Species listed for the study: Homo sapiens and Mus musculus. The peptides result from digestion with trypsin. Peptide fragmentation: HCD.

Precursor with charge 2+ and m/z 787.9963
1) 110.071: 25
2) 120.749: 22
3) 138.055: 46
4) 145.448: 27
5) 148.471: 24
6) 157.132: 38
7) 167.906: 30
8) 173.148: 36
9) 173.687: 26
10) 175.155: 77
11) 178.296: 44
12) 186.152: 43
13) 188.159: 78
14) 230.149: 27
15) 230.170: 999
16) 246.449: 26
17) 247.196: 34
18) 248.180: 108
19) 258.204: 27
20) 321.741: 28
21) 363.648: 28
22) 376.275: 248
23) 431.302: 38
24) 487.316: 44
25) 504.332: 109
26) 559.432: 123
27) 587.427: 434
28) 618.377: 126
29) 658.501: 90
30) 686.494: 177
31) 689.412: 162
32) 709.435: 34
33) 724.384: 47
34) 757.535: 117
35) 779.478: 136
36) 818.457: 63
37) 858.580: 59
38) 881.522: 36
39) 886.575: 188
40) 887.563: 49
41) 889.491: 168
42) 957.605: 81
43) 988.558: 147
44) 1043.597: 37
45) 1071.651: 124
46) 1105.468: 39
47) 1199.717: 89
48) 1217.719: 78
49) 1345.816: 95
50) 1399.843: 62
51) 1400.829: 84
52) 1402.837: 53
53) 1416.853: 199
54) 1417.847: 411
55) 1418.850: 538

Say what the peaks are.
376.275 is y1+ +K[+229.1629], 504.332 is y2+ +Q, 618.377 is y3+ +N, 689.412 is y4+ +A, 818.457 is y5+ +E, 889.491 is y6+ +A, 988.558 is y7+ +V, 587.427 is b1+ +[+229.1629]-K[+229.1629], 686.494 is b2+ +V, 757.535 is b3+ +A, 886.575 is b4+ +E, 957.605 is b5+ +A, 1071.651 is b6+ +N, 1199.717 is b7+ +Q, 559.432 is a1+, 658.501 is a2+, 858.580 is a4+, 779.478 is precursor-NH3++, 230.170 is cleaved tag

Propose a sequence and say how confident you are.
[+229.1629]-K[+229.1629]VAEANQK[+229.1629]
Reliability: secure

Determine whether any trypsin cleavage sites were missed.
n = 1; after K1.

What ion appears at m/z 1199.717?
m/z 1199.717 = b7+; the first 7 residues (KVAEANQ), charge 1+.

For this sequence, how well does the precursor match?
Error in ppm: +1.3 (calculated m/z 787.9953).